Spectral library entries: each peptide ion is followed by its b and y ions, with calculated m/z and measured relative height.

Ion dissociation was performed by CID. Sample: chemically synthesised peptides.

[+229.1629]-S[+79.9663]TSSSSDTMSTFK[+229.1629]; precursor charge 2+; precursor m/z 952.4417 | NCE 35
376.276: 3899 = y1
397.169: 1200 = b1
498.216: 300 = b2
523.344: 3701 = y2
529.773: 200 = y7^2
573.289: 200 = y8^2
585.248: 500 = b3
624.392: 2800 = y3
660.321: 100 = y10^2
672.280: 400 = b4
703.837: 100 = y11^2
711.424: 5800 = y4
759.312: 300 = b5
842.464: 2400 = y5
846.344: 900 = b6
943.512: 9999 = y6
961.371: 2199 = b7
1058.539: 1899 = y7
1062.419: 300 = b8
1145.571: 3100 = y8
1193.459: 500 = b9
1232.603: 3999 = y9
1280.491: 300 = b10
1319.635: 3601 = y10
1406.667: 2099 = y11
1507.715: 3501 = y12
1528.608: 500 = b12

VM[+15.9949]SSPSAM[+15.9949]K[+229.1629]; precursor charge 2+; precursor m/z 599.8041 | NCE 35
247.111: 1600 = b2
334.143: 700 = b3
376.276: 1400 = y1
389.720: 1899 = y5^2
421.175: 2300 = b4
433.236: 500 = y6^2
476.752: 600 = y7^2
518.228: 200 = b5
523.311: 1600 = y2
550.270: 900 = y8^2
594.348: 500 = y3
676.297: 300 = b7
681.380: 400 = y4
778.433: 9999 = y5
823.332: 500 = b8
865.465: 1100 = y6
952.497: 4399 = y7

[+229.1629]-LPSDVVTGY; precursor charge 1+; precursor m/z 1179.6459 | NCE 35
343.254: 900 = b1
440.307: 100 = b2
527.339: 300 = b3
642.366: 9999 = b4
740.346: 200 = y7
741.434: 5497 = b5
837.399: 4199 = y8
840.503: 7001 = b6
941.551: 3601 = b7
998.572: 3300 = b8

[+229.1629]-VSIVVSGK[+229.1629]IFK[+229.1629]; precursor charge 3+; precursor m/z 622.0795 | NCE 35
188.642: 130 = y1^2
329.239: 1688 = b1
376.276: 2467 = y1
416.271: 1428 = b2
497.347: 779 = y4^2
523.344: 2467 = y2
525.857: 1428 = y5^2
529.355: 1948 = b3
569.373: 4025 = y6^2
614.905: 2337 = b8^2
628.423: 1428 = b4
636.428: 1299 = y3
668.442: 4025 = y8^2
671.447: 2337 = b9^2
724.984: 1299 = y9^2
727.492: 1428 = b5
744.981: 1559 = b10^2
768.500: 9999 = y10^2
814.524: 649 = b6
871.545: 130 = b7
1050.708: 390 = y5
1137.740: 649 = y6
1236.808: 260 = y7

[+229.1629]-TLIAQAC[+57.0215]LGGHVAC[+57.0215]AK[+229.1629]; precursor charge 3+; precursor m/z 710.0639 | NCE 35
331.218: 300 = b1
376.276: 900 = y1
444.302: 500 = b2
447.313: 1100 = y2
457.758: 800 = y6^2
486.268: 300 = y7^2
514.779: 400 = y8^2
557.386: 1200 = b3
571.321: 500 = y9^2
607.344: 2800 = y3
628.423: 800 = b4
651.336: 400 = y10^2
676.371: 7001 = b11^2
678.381: 9999 = y4
686.855: 200 = y11^2
725.906: 3798 = b12^2
750.884: 100 = y12^2
756.482: 900 = b5
761.424: 2600 = b13^2
777.449: 3601 = y5
786.403: 500 = y13^2
827.519: 1400 = b6
841.439: 800 = b14^2
842.945: 400 = y14^2
876.958: 500 = b15^2
899.487: 400 = y15^2
914.508: 500 = y6
971.529: 400 = y7
987.549: 1700 = b7
1028.551: 1000 = y8
1100.634: 800 = b8
1141.635: 200 = y9
1157.655: 800 = b9
1214.677: 2099 = b10

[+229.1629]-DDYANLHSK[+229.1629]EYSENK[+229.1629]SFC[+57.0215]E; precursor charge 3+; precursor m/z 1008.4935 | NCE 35
345.197: 1600 = b1
455.159: 100 = y3
460.224: 5698 = b2
529.759: 100 = b7^2
571.771: 100 = y7^2
573.275: 200 = b8^2
623.287: 1200 = b3
694.325: 1300 = b4
696.819: 100 = y9^2
751.904: 1000 = b9^2
761.340: 300 = y10^2
808.367: 4099 = b5
816.425: 3401 = b10^2
897.957: 3200 = b11^2
899.449: 2099 = y5
921.452: 3701 = b6
939.969: 1300 = y11^2
941.473: 1200 = b12^2
983.485: 3999 = y12^2
1013.492: 2500 = y6
1052.015: 4499 = y13^2
1058.510: 2500 = b7
1063.016: 900 = b14^2
1108.557: 1899 = y14^2
1142.535: 1200 = y7
1145.542: 800 = b8
1165.578: 1800 = y15^2
1201.097: 1800 = y16^2
1229.567: 2900 = y8
1241.645: 400 = b15^2
1282.628: 9999 = y17^2
1285.161: 200 = b16^2
1340.142: 1500 = y18^2
1358.695: 300 = b17^2
1392.630: 2700 = y9
1438.710: 200 = b18^2
1502.800: 100 = b9
1521.673: 1100 = y10
1631.843: 200 = b10
1794.906: 100 = b11
1878.931: 100 = y11
1965.963: 300 = y12

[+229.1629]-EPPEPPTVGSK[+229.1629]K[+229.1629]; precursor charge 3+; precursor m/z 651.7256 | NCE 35
359.213: 4499 = b1
367.270: 200 = y2^2
376.276: 400 = y1
439.297: 800 = y4^2
456.266: 400 = b2
539.355: 200 = y6^2
587.882: 500 = y7^2
636.408: 5898 = y8^2
682.361: 2500 = b4
700.929: 500 = y9^2
733.534: 200 = y2
749.456: 500 = y10^2
789.451: 700 = b11^2
797.982: 9999 = y11^2
820.566: 200 = y3
876.466: 100 = b6
877.587: 600 = y4
976.656: 200 = y5
977.514: 200 = b7
1076.583: 200 = b8
1077.703: 200 = y6
1174.756: 100 = y7
1271.809: 400 = y8

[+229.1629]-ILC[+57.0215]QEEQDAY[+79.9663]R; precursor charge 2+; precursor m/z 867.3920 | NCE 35
343.254: 3501 = b1
418.149: 600 = y2
456.338: 2900 = b2
489.186: 8900 = y3
559.711: 200 = y8^2
604.213: 1700 = y4
616.369: 2300 = b3
639.726: 400 = y9^2
696.268: 700 = y10^2
732.271: 700 = y5
744.428: 2700 = b4
873.470: 1899 = b5
990.356: 700 = y7
1002.513: 4699 = b6
1118.415: 100 = y8
1130.571: 2300 = b7
1245.598: 9999 = b8
1278.446: 1300 = y9
1316.635: 1300 = b9
1391.530: 3601 = y10
1559.665: 1400 = b10

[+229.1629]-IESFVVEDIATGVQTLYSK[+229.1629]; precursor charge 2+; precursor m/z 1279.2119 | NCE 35
376.276: 750 = y1
463.308: 1125 = y2
472.297: 875 = b2
559.329: 875 = b3
626.371: 1750 = y3
648.872: 125 = y10^2
706.397: 2125 = b4
739.455: 1125 = y4
805.466: 3750 = b5
827.448: 125 = y13^2
840.503: 1374 = y5
876.983: 625 = y14^2
904.534: 2125 = b6
926.517: 500 = y15^2
968.561: 1750 = y6
1033.577: 2624 = b7
1043.567: 375 = y17^2
1067.630: 1125 = y7
1124.651: 3374 = y8
1148.604: 9999 = b8
1225.699: 5624 = y9
1261.688: 7748 = b9
1296.736: 2375 = y10
1332.725: 2500 = b10
1409.820: 3625 = y11
1433.773: 875 = b11
1490.794: 875 = b12
1524.847: 1750 = y12
1589.862: 1999 = b13
1653.890: 2624 = y13
1717.921: 875 = b14
1752.958: 1500 = y14
1818.969: 500 = b15
1852.026: 500 = y15
1932.053: 500 = b16
1999.095: 125 = y16

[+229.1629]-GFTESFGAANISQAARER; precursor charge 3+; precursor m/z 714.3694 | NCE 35
230.635: 494 = y3^2
287.192: 617 = b1
301.672: 247 = y5^2
304.162: 370 = y2
409.217: 370 = y7^2
434.260: 864 = b2
460.263: 247 = y3
465.759: 494 = y8^2
522.781: 494 = y9^2
531.300: 247 = y4
535.308: 741 = b3
558.299: 617 = y10^2
593.818: 247 = y11^2
602.337: 494 = y5
622.329: 741 = y12^2
664.350: 2964 = b4
695.863: 864 = y13^2
730.395: 617 = y6
739.379: 5063 = y14^2
751.382: 2098 = b5
803.900: 987 = y15^2
817.427: 1111 = y7
854.424: 1852 = y16^2
898.451: 1235 = b6
919.473: 2098 = b16^2
927.958: 1728 = y17^2
930.512: 370 = y8
955.472: 2221 = b7
983.995: 9999 = b17^2
1026.509: 1605 = b8
1044.554: 247 = y9
1097.547: 1357 = b9
1115.592: 247 = y10
1211.589: 1111 = b10
1324.673: 247 = b11

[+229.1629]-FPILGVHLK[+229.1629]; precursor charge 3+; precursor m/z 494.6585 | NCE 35
245.184: 200 = y2^2
313.713: 8798 = y3^2
363.247: 500 = y4^2
376.276: 9999 = y1
377.239: 2900 = b1
391.758: 1000 = y5^2
448.300: 800 = y6^2
474.291: 700 = b2
497.308: 1200 = b7^2
553.368: 3501 = y8^2
587.375: 1999 = b3
626.419: 4299 = y3
700.460: 1300 = b4
725.487: 300 = y4
757.481: 4199 = b5
782.509: 500 = y5
856.549: 7299 = b6

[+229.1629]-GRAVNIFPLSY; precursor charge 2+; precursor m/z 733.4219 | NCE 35
269.113: 600 = y2
364.224: 600 = b5^2
420.766: 1200 = b6^2
443.293: 200 = b2
479.250: 2600 = y4
494.301: 4499 = b7^2
514.330: 100 = b3
542.827: 5200 = b8^2
590.330: 200 = y10^2
599.369: 7201 = b9^2
613.398: 400 = b4
626.318: 1400 = y5
642.885: 7699 = b10^2
727.441: 300 = b5
840.525: 2099 = b6
987.594: 9999 = b7
1197.731: 800 = b9

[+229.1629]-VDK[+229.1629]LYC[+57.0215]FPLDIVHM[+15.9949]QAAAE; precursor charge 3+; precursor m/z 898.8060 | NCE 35
401.265: 185 = b3^2
444.266: 926 = b2
457.807: 370 = b4^2
489.230: 370 = y5
539.339: 555 = b5^2
619.354: 1482 = b6^2
636.266: 555 = y6
692.889: 2593 = b7^2
741.415: 741 = b8^2
773.325: 2037 = y7
797.957: 1111 = b9^2
809.374: 185 = y14^2
855.470: 9999 = b10^2
872.393: 3518 = y8
912.013: 2037 = b11^2
914.608: 185 = b4
961.547: 4260 = b12^2
985.477: 1111 = y9
1030.076: 1852 = b13^2
1077.671: 185 = b5
1100.504: 370 = y10
1103.594: 555 = b14^2
1126.076: 926 = y17^2
1167.623: 370 = b15^2
1183.590: 185 = y18^2
1203.142: 555 = b16^2
1213.588: 185 = y11
1237.702: 370 = b6
1238.660: 555 = b17^2
1274.179: 370 = b18^2
1310.641: 926 = y12
1384.770: 370 = b7
1457.709: 185 = y13